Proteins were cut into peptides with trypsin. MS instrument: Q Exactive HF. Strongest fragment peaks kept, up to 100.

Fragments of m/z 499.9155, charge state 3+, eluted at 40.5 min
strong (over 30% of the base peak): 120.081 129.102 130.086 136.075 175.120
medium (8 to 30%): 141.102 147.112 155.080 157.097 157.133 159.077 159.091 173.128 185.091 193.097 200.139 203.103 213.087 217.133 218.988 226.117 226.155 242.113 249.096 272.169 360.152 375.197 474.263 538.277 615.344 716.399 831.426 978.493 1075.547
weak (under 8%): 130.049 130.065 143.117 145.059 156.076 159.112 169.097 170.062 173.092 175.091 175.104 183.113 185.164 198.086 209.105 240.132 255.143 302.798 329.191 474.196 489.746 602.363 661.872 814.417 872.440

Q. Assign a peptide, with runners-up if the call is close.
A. TTGYPFDNKVAER (confident, 99%)

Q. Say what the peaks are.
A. y1 = 175.12, y3 = 375.20, y4 = 474.26, y5 = 602.36, y6 = 716.40, y7 = 831.43, y8 = 978.49, y8^2 = 489.75, y9 = 1075.55, y9^2 = 538.28, b2 = 203.10, b2-H2O = 185.09, b3-H2O = 242.11, a2 = 175.10, int. PFD = 360.15, int. PFDN = 474.20, immonium F = 120.08, immonium Y = 136.08

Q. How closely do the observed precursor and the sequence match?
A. The calculated m/z equals 499.9159; accordingly, the error equals -0.9 ppm.

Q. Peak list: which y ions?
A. y1, y3, y4, y5, y6, y7, y8 and y9.